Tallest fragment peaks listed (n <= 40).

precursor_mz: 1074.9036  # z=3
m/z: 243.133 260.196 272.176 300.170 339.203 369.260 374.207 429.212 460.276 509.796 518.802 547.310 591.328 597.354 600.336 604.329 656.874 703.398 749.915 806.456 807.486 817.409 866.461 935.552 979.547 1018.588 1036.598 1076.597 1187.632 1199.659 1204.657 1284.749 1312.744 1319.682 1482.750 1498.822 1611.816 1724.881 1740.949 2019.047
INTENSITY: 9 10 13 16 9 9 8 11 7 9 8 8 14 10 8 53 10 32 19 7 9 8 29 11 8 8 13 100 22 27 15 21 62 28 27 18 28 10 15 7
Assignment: VLRPMPLQTYIWLEYDQPLYVGSAELK
Assignment confidence: 99%
Mods: none; Formula: C152H232N34O41S; Calculated monoisotopic mass: 3221.6835 Da; Bond coverage: 20 of 26; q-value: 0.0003; From protein: Contactin-associated protein 1 (CNTNAP1, U3F7V4); Protein positions: 896-922; Protein's organism: Callithrix jacchus; Precursor neutral mass: 3221.689 Da; Termini: one end was not made by the enzyme; Order not shown by the fragments: V1-R3, P4-M5, P6-L7, A24-E25, L26-K27
Peak assignments:
* 243.133 = int(LE)
* 260.196 = y2
* 272.176 = int(IW-CO)
* 300.170 = int(IW)
* 339.203 = int(PLQ)
* 369.260 = b3
* 374.207 = int(PLY)
* 429.212 = int(WLE)
* 460.276 = y4
* 509.796 = b9-H2O 2+
* 518.802 = b9 2+
* 547.310 = y5
* 591.328 = b10-H2O 2+
* 597.354 = b5
* 600.336 = b10 2+
* 604.329 = y6
* 656.874 = b11 2+
* 703.398 = y7
* 749.915 = b12 2+
* 806.456 = b13 2+
* 807.486 = b7
* 866.461 = y8
* 935.552 = b8
* 979.547 = y9
* 1018.588 = b9-H2O
* 1036.598 = b9
* 1076.597 = y10
* 1187.632 = y11-NH3
* 1199.659 = b10
* 1204.657 = y11
* 1284.749 = a11
* 1312.744 = b11
* 1319.682 = y12
* 1482.750 = y13
* 1498.822 = b12
* 1724.881 = y15
* 1740.949 = b14
* 2019.047 = b16

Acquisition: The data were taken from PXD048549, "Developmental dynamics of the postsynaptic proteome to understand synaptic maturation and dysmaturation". Species in the dataset: Callithrix jacchus and Mus musculus. Conditions of this sample: health: normal; time: adult; extract: postsynaptic density fraction. The enzyme used for digestion was trypsin. The fragmentation method was HCD, and the measurements were made on Q Exactive HF-X.